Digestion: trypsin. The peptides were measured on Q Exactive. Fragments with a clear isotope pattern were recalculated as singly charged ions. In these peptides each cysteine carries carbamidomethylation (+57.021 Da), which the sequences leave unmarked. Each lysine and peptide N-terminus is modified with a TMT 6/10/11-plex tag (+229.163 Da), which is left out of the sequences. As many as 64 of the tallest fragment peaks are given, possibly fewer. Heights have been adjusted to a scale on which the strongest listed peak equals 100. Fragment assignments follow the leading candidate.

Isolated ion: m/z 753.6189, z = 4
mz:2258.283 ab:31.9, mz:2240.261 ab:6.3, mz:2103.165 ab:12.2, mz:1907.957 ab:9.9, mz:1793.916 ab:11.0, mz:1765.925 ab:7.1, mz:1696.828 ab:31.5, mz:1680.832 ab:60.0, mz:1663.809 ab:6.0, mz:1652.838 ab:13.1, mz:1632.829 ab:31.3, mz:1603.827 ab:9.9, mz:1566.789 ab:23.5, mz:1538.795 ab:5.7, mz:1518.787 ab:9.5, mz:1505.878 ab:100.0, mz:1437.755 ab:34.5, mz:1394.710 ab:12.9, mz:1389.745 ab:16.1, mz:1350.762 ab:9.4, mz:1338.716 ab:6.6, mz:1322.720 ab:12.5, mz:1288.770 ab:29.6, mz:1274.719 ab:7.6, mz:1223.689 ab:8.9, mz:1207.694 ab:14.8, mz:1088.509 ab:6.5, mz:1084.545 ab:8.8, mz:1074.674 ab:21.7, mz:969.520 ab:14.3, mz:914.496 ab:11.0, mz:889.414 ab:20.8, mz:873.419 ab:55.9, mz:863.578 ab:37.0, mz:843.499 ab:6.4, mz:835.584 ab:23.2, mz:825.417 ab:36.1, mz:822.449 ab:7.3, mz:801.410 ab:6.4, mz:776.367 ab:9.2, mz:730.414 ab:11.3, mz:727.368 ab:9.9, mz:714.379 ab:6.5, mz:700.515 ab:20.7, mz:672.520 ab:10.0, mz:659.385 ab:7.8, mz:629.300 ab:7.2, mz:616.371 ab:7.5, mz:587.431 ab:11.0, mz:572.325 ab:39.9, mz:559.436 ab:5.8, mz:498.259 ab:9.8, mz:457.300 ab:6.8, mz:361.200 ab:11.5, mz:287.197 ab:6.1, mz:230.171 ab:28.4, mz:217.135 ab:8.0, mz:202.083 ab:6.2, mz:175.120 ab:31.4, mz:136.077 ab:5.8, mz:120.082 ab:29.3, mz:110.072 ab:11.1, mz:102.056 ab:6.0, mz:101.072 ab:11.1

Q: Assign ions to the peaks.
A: y1 +R (175.120), y2 +W (361.200), y3 +H (498.259), y4 +M (629.300), y5 +F (776.367), y6 +P (873.419), y8 +SQ (1088.509), b3 +GGL (457.300), b4 +D (572.325), b7 +FM(ox)K (1223.689), b8 +D (1338.716), b9++ +D (727.368), b11 +EN (1696.828), b8-CH4SO (1274.719), b9-CH4SO (1389.745), b10-CH4SO (1518.787), b11-CH4SO (1632.829), imm Q (101.072), imm E (102.056), imm H (110.072), imm F (120.082), tag ion (230.171)

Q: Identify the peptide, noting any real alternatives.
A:
1. GGLDFM(ox)KDDENINSQPFMHWR	98%

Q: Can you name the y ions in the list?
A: y1, y2, y3, y4, y5, y6 and y8.

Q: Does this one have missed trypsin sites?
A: 1 altogether: after K7.

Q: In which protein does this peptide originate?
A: Ribulose bisphosphate carboxylase large chain, chromosomal (cbbL1, Q0K1E0), residues 198 to 218 (not unique: other genes encoding it, 1).

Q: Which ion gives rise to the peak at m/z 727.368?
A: The peak at m/z 727.368 is the ion b9++, which here means the first 9 residues (GGLDFMKDD), charge 2+.